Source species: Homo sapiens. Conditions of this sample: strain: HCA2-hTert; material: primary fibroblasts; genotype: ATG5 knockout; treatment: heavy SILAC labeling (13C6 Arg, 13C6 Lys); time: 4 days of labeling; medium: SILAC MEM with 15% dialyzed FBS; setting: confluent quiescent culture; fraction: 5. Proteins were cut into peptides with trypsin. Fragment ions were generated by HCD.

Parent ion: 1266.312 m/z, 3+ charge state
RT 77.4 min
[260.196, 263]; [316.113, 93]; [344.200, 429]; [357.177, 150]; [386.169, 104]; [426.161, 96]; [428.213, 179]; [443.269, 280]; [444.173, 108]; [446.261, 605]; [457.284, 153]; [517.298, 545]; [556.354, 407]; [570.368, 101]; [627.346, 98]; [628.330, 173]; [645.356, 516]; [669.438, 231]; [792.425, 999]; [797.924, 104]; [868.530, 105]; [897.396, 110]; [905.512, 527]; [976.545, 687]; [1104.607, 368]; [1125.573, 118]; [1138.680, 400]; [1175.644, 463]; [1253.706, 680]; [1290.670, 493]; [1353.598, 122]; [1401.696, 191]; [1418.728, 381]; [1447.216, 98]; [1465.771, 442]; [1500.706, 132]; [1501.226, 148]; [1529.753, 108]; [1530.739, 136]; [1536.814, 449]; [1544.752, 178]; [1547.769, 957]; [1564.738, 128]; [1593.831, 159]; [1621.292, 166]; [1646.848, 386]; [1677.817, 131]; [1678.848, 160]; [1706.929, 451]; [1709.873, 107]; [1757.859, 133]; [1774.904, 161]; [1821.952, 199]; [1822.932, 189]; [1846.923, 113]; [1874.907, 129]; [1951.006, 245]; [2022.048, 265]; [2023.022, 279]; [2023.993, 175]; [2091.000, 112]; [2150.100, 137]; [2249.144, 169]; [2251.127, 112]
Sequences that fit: {"MLVVLLQANRDPDAGIDEAQ[+0.9840]VEQDAQALFQAGELK": "95%"}
Explained intensity: 83%
From protein: Annexin A5 (ANXA5, P08758)
Protein positions: 152-186
Fragment matches: y2+ = 260.196, int. DEA = 316.113, b3+ = 344.200, int. VEQ = 357.177, int. DAQA = 386.169, b4+ = 443.269, int. EQDA = 444.173, y4+ = 446.261, y5+ = 517.298, b5+ = 556.354, b11++ = 627.346, y6-NH3+ = 628.330, y6+ = 645.356, b6+ = 669.438, y7+ = 792.425, b8+ = 868.530, y8+ = 905.512, y9+ = 976.545, y10+ = 1104.607, b21++ = 1125.573, b10+ = 1138.680, y11+ = 1175.644, b11+ = 1253.706, y12+ = 1290.670, y13-NH3+ = 1401.696, y13+ = 1418.728, b13+ = 1465.771, y28++ = 1500.706, y14-H2O+ = 1529.753, y14-NH3+ = 1530.739, b14+ = 1536.814, y14+ = 1547.769, y29++ = 1564.738, b15+ = 1593.831, y30++ = 1621.292, y15+ = 1646.848, y31++ = 1677.817, b16+ = 1706.929, y16-H2O+ = 1757.859, b17+ = 1821.952, y17+ = 1846.923, b18+ = 1951.006, b19+ = 2022.048, y19+ = 2091.000